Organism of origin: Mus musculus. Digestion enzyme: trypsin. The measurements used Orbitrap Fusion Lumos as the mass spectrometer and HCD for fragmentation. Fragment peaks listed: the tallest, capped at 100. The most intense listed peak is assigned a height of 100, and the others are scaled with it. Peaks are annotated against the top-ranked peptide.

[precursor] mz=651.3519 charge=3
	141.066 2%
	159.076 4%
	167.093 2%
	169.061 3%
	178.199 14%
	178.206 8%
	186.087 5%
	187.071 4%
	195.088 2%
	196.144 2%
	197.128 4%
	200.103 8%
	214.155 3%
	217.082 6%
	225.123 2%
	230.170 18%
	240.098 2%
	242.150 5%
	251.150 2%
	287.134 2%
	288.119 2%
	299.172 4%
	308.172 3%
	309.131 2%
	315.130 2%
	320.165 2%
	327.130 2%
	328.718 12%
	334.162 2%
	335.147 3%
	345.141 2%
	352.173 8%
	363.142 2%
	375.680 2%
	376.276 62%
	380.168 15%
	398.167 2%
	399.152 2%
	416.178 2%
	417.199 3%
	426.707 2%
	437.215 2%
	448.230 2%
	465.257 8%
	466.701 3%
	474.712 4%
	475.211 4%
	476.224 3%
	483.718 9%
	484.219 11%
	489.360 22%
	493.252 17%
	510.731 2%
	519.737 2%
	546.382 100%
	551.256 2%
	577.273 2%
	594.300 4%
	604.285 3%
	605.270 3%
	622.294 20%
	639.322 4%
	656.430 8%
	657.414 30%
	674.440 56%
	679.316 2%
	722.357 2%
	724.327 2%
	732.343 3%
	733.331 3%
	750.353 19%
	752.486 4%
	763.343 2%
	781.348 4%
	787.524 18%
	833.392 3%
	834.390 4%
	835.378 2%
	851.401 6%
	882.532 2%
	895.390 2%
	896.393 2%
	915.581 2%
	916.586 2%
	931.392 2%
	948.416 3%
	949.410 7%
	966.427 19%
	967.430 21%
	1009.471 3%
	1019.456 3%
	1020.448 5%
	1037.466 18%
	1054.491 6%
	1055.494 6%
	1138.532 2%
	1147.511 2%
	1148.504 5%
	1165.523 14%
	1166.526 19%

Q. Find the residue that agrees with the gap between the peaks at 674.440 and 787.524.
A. The observed gap, 113.084, agrees with the residue mass of leucine or isoleucine (L/I), 113.084.

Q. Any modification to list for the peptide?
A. Yes, the peptide bears a TMT 6/10/11-plex tag on K16.

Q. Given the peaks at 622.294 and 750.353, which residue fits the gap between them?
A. Measured gap 128.059 versus residue mass 128.059: a match to glutamine (Q).

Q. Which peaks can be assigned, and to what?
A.
- y1, 376.276
- y2, 489.360
- y3, 546.382
- y4, 674.440
- y5, 787.524
- y6, 915.581
- b2, 186.087
- b4, 380.168
- b5, 493.252
- b6, 622.294
- b7, 750.353
- b7^2+, 375.680
- b8, 851.401
- b9, 966.427
- b9^2+, 483.718
- b10, 1037.466
- b11, 1165.523
- b14^2+, 732.343
- y4-H2O, 656.430
- y4-NH3, 657.414
- b2-NH3, 169.061
- b4-NH3, 363.142
- b5-NH3, 476.224
- b6-H2O, 604.285
- b6-NH3, 605.270
- b7-NH3, 733.331
- b8-H2O, 833.392
- b8-H2O^2+, 417.199
- b9-H2O, 948.416
- b9-NH3, 949.410
- b9-H2O^2+, 474.712
- b10-H2O, 1019.456
- b11-H2O, 1147.511
- b11-NH3, 1148.504
- a4, 352.173
- a5, 465.257
- a6, 594.300
- a7, 722.357
- a10, 1009.471
- DA-CO internal, 159.076
- GH-CO internal, 167.093
- DA internal, 187.071
- GH internal, 195.088
- AQ internal, 200.103
- QI-CO internal, 214.155
- TD internal, 217.082
- QI internal, 242.150
- HL internal, 251.150
- TDA internal, 288.119
- IQG internal, 299.172
- GHL internal, 308.172
- NGH internal, 309.131
- DAQ internal, 315.130
- QTD-H2O internal, 327.130
- QTD internal, 345.141
- QTDA internal, 416.178
- GHLE internal, 437.215
- intact tag, 230.170
- b9-H2O^2+ iso1, 475.211
- b9^2+ iso1, 484.219
- y6 iso1, 916.586
- b9 iso1, 967.430
- b11 iso1, 1166.526

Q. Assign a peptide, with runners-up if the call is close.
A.
* ANGHLEQTDAQIQGLK[TMT6plex] (0.99)

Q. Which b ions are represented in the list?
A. b2, b4, b5, b6, b7, b8, b9, b10, b11 and b14.

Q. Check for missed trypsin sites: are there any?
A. No site was missed.